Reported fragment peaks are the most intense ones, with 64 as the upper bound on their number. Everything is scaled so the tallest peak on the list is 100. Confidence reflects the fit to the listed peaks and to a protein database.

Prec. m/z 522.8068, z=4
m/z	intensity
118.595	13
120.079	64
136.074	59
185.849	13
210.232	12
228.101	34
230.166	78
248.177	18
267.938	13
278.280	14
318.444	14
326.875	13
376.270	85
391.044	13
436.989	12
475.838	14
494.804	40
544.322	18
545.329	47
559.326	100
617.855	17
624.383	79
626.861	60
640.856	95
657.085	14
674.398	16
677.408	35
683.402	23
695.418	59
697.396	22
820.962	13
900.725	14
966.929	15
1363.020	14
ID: SK[+229.1629]GK[+229.1629]EEYIATFK[+229.1629]
Confidence: very high, 99%
Alternatives: none in contention
Formula: C88[13C]12H161N18[15N]3O26
Calculated monoisotopic mass: 2087.2235 Da
Error: -12.2 ppm
Protein match: Neurexin-1 (Nrxn1, Q9CS84)
Precursor neutral mass: 2087.198 Da
Explained peaks:
376.270 → y1
624.383 → y3
695.418 → y4
494.804 → b5++
559.326 → b6++
640.856 → b7++
697.396 → b8++
677.408 → y4-H2O
544.322 → internal GK[+229.1629]E
120.079 → immonium F
136.074 → immonium Y
230.166 → intact tag

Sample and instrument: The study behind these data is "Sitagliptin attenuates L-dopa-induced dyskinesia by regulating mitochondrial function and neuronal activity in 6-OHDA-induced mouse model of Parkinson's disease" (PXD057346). The sample comes from Mus musculus. Experimental condition: run type: fraction series; material: striatum; mixed conditions: vehicle + L-dopa and sitagliptin + L-dopa; fraction: fraction 09. The proteins had been digested by trypsin. Instrument: Orbitrap Exploris 240; fragmentation: HCD.